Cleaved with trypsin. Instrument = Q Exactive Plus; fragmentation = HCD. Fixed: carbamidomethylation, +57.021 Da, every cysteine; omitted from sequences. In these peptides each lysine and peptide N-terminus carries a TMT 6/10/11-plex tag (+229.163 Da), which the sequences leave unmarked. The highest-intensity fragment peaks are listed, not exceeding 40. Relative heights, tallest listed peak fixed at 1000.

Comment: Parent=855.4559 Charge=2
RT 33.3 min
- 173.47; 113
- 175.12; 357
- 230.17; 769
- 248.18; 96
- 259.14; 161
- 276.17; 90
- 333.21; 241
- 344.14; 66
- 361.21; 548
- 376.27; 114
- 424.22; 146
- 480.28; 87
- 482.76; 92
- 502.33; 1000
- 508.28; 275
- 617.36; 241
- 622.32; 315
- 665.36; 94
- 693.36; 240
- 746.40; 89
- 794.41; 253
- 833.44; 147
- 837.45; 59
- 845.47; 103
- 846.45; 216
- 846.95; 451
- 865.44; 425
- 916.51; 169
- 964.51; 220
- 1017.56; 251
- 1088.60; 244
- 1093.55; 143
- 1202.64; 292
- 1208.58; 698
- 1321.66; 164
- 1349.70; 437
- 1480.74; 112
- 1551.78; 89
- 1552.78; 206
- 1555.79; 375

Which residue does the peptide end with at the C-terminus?
The residue is arginine (R).

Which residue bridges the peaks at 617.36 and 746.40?
Taking the difference yields 129.04, in agreement with glutamate (E), residue mass 129.04.

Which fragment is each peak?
[(175.12, "y1"), (276.17, "y2"), (502.33, "y4"), (617.36, "y5"), (746.40, "y6"), (845.47, "y7"), (916.51, "y8"), (1017.56, "y9"), (1088.60, "y10"), (1202.64, "y11"), (1349.70, "y12"), (361.21, "b1"), (508.28, "b2"), (622.32, "b3"), (693.36, "b4"), (794.41, "b5"), (865.44, "b6"), (964.51, "b7"), (1093.55, "b8"), (1208.58, "b9"), (1321.66, "b10"), (259.14, "y2-NH3"), (333.21, "a1"), (480.28, "a2"), (665.36, "a4"), (837.45, "a6"), (846.45, "parent-H2O²⁺"), (846.95, "parent-NH3²⁺"), (344.14, "int. VED"), (230.17, "tag ion")]

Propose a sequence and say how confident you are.
- MFNATAVEDLITR [99%]

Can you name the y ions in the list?
y1, y2, y4, y5, y6, y7, y8, y9, y10, y11 and y12.

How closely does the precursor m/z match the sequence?
Using the theoretical m/z of 855.4583, one obtains an error of -2.8 ppm.

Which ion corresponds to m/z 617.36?
The peak at m/z 617.36 is y5: the last 5 residues (DLITR), charge 1+.

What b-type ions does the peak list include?
b1, b2, b3, b4, b5, b6, b7, b8, b9 and b10.